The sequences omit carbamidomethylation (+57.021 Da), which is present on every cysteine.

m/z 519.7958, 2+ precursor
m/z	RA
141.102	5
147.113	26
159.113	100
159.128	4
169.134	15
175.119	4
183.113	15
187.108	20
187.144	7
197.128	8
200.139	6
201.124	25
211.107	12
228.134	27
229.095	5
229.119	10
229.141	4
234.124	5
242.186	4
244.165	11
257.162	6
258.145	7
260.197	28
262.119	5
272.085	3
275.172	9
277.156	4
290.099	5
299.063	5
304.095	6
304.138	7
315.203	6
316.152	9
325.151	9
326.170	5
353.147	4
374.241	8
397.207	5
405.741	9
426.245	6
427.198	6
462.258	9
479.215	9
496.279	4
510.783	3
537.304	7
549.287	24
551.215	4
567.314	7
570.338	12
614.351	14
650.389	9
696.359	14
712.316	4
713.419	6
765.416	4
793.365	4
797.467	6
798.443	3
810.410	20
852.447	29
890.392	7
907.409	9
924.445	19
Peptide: VEPVEAVAPK
Certainty: very high, 99%
Mods: none; Formula: C47H79N11O15; Mass error: +1.3 ppm; Matched intensity: 18%; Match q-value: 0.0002; Protein match: Poly [ADP-ribose] polymerase (PARP1, A0A3Q1MVZ1); Protein positions: 489-498; Neutral mass: 1037.577 Da; Order taken from the database: V1-E2, E5-V7
Fragment annotation:
mz,ion
147.113,y1
244.165,y2
315.203,y3
614.351,y6
713.419,y7
405.741,y8++
229.119,b2
326.170,b3
211.107,b2-H2O
201.124,a2
510.783,prec-H2O++

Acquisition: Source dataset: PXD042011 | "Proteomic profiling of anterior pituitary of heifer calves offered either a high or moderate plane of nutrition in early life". Taxonomy: Bos taurus. Sample details: material: anterior pituitary; time: 21 weeks of age. Enzymatic digestion was performed using trypsin. Instrument: Q Exactive HF (fragmentation by HCD).